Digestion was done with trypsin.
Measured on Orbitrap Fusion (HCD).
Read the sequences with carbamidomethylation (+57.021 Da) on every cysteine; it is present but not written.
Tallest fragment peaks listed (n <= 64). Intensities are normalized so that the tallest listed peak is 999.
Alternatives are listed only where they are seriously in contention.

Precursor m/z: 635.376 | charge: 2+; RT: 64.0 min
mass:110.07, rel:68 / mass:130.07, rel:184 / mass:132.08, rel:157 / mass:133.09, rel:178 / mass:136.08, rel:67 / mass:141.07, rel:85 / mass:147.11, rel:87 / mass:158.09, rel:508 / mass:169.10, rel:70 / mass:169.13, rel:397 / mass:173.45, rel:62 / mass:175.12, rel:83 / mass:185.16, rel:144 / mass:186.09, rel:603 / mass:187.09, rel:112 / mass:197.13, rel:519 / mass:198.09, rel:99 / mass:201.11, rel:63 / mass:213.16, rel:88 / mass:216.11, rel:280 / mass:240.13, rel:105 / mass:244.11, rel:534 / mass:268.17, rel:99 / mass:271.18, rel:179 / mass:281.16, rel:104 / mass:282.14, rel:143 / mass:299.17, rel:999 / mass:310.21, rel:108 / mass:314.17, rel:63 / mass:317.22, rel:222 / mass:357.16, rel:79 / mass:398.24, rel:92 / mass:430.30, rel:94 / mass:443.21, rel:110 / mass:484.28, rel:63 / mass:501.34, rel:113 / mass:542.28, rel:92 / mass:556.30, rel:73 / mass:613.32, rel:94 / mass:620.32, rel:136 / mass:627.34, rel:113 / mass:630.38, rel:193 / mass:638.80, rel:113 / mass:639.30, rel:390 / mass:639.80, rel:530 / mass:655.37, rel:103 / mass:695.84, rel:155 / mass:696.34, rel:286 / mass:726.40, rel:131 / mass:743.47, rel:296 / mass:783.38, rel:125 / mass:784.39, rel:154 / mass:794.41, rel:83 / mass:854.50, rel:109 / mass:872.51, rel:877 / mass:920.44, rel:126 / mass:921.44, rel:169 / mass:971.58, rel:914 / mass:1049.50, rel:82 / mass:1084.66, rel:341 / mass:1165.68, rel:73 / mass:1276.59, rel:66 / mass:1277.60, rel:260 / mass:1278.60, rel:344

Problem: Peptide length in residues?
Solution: Peptide length = 12 residues.

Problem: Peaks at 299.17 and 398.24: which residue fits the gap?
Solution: The separation is 99.07, consistent with valine (V) at residue mass 99.07.

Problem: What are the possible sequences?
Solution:
#1 NALVEIEAIAVK	0.99

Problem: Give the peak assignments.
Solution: y1 at 147.11, a2 at 158.09, internal-LV-CO at 185.16, b2 at 186.09, internal-LV at 213.16, a3 at 271.18, b3-H2O at 281.16, b3-NH3 at 282.14, b3 at 299.17, internal-IEA at 314.17, y3 at 317.22, b4 at 398.24, y4 at 430.30, internal-EIEA at 443.21, y5 at 501.34, y6 at 630.38, y7 at 743.47, y8-H2O at 854.50, y8 at 872.51, y9 at 971.58, y10 at 1084.66
Another precursor seems to contribute: GWAPVLPMQHYSMGGIR, 3+, precursor 633.98. Ions: y1 at 175.12, b2 at 244.11, y6 at 620.32, y7 at 783.38, y8 at 920.44, y11 at 1276.59